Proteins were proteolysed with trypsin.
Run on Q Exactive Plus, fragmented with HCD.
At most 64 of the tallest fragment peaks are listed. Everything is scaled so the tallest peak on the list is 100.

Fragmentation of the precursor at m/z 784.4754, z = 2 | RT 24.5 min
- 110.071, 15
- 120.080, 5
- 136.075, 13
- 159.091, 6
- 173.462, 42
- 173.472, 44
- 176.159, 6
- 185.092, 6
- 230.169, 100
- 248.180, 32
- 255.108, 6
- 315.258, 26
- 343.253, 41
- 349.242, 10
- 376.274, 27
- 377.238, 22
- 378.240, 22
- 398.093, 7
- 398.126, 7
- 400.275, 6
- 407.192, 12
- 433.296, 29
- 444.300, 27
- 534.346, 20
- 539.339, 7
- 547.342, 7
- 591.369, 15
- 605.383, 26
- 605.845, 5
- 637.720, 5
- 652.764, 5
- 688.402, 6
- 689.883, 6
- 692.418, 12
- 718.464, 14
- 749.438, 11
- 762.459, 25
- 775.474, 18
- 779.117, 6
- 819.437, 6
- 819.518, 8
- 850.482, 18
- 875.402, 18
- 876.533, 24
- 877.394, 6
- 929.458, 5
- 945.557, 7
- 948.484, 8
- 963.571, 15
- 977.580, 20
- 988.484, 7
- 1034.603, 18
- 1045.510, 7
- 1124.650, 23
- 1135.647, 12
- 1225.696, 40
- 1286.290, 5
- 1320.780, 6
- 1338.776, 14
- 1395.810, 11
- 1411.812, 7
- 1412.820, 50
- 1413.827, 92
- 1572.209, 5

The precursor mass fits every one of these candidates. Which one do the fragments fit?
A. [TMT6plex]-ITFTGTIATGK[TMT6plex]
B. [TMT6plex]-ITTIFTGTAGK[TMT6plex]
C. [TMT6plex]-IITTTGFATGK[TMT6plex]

A: [TMT6plex]-ITFTGTIATGK[TMT6plex].

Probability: 0.99
Interpreted peaks:
- Imm-F, 120.08
- tag ion, 230.17
- a1, 315.26
- b1, 343.25
- y1, 376.27
- TFTG internal, 407.19
- y2, 433.30
- b2, 444.30
- y3, 534.35
- b3, 591.37
- y4, 605.38
- b4, 692.42
- y5, 718.46
- b5, 749.44
- prec-H2O²⁺, 775.47
- y6, 819.52
- b6, 850.48
- y7, 876.53
- b7-H2O, 945.56
- b7, 963.57
- y8, 977.58
- b8, 1034.60
- y9, 1124.65
- b9, 1135.65
- y10, 1225.70